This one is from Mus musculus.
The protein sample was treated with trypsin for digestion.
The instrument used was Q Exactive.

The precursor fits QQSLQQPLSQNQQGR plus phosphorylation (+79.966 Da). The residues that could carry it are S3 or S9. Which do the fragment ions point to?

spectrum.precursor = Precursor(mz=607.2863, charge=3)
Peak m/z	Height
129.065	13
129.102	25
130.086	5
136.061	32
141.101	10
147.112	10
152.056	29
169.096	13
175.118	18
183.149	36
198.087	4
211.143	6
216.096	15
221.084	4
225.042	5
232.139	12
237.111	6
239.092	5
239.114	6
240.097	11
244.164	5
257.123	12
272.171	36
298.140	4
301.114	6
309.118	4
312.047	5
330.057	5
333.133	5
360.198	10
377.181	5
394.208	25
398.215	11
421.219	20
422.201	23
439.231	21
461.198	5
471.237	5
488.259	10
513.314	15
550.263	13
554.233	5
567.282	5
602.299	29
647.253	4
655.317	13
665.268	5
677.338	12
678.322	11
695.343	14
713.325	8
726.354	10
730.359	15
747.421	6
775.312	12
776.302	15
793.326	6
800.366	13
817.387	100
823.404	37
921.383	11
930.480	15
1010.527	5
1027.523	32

It sits on S3: QQS[Phospho]LQQPLSQNQQGR. y7+ at 817.387, y8+ at 930.480 and y9+ at 1027.523 will fit S3 but will not fit S9.

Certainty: 0.99
Annotated peaks:
y1+ 175.118
int(PL-CO) 183.149
int(SQ-H2O) 198.087
int(PL) 211.143
int(SQ) 216.096
y2+ 232.139
b2-H2O+ 239.114
b2-NH3+ 240.097
b2+ 257.123
y3+ 360.198
b4-H3PO4+ 439.231
y4-NH3+ 471.237
y4+ 488.259
b5-H3PO4+ 567.282
y5+ 602.299
b5-H2O+ 647.253
b5+ 665.268
b6-H3PO4+ 695.343
y6-NH3+ 713.325
y6+ 730.359
b6-H2O+ 775.312
b6-NH3+ 776.302
b6+ 793.326
y7-NH3+ 800.366
y7+ 817.387
y8+ 930.480
y9+ 1027.523